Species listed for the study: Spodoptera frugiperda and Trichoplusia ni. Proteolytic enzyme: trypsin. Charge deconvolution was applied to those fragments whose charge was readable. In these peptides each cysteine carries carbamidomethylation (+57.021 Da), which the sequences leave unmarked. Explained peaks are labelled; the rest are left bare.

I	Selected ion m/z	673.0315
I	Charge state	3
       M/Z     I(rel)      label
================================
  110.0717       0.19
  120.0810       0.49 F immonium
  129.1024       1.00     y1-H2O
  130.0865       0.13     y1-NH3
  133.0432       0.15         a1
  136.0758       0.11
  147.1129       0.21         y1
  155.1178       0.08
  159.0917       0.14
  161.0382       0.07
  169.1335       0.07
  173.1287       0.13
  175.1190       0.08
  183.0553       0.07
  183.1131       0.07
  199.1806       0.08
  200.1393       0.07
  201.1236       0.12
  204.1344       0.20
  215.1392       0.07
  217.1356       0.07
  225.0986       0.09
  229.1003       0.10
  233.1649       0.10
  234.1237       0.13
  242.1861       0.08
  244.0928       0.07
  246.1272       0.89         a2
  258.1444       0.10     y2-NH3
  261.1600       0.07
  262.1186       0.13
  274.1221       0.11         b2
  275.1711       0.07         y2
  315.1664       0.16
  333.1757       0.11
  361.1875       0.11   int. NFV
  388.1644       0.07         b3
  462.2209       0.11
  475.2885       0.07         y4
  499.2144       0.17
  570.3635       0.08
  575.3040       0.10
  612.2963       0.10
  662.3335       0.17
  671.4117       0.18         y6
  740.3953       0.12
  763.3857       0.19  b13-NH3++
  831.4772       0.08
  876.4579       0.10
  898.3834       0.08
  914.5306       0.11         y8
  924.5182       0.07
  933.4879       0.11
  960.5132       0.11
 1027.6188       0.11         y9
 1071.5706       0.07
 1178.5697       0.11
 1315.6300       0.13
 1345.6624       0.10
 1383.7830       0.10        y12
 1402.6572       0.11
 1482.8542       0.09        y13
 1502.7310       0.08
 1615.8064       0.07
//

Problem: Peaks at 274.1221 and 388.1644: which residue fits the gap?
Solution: Observed difference: 114.0423. Matching residue: asparagine (N). Residue mass: 114.0429.

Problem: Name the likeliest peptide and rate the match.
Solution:
1) CINFVENLLDKPVSIQK (prob. 0.99)

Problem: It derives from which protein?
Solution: SFRICE_021592 (SFRICE_021592, A0A2H1VEV3, Spodoptera frugiperda), residues 851 to 867; it is shared, with other genes numbering 1.

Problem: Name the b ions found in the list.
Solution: b2 and b3.